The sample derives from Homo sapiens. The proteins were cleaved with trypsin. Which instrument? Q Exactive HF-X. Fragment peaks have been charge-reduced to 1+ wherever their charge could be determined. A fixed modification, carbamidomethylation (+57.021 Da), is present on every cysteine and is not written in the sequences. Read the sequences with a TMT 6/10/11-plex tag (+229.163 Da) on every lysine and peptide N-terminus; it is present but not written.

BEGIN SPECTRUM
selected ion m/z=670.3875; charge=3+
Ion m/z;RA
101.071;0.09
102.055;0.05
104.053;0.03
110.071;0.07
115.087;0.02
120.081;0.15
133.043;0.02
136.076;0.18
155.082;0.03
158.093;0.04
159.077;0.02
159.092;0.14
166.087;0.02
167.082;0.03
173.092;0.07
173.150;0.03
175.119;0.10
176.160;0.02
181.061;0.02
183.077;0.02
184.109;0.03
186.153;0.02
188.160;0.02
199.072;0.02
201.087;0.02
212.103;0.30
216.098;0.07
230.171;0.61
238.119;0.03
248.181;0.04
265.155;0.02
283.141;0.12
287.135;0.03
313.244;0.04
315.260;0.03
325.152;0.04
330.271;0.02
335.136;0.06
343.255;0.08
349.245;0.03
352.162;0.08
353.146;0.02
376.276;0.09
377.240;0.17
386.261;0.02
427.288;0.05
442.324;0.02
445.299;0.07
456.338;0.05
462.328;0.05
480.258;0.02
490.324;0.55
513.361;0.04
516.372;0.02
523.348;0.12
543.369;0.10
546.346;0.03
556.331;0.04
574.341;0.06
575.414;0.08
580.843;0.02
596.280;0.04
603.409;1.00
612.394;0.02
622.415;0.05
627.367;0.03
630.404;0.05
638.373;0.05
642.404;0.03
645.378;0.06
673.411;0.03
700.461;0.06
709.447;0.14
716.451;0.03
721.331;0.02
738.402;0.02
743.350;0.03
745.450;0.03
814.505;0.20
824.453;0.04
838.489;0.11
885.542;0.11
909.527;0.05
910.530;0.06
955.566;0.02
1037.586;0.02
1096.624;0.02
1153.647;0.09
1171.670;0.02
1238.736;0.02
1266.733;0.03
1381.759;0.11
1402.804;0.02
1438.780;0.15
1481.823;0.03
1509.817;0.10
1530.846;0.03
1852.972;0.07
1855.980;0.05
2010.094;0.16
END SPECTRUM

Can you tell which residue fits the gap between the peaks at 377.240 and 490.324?
The spacing of 113.084 matches leucine or isoleucine (L/I), whose residue mass is 113.084.

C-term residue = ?
F (phenylalanine).

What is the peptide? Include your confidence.
FLIPNASQAESKVF, near certain

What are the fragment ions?
b3 603.41; tag ion 230.17; b2 490.32; b5 814.51; b1 377.24; imm F 120.08; y4 709.45; int PNA 283.14; y5 838.49; b6 885.54; imm Q 101.07; a3 575.41; int AESK 645.38; int ESK 574.34; b4 700.46; y3 622.42; y6 909.53; a2 462.33; imm E 102.06; int ESK-H2O 556.33; int ASQ 287.14; int ESKV 673.41; a1 349.25; y1 166.09; y2 265.16; b9 1171.67; y7 1037.59

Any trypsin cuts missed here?
The enzyme failed to cut after K12, giving a count of 1.

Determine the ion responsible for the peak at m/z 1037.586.
m/z 1037.586: y7, the last 7 residues (QAESKVF), charge 1+.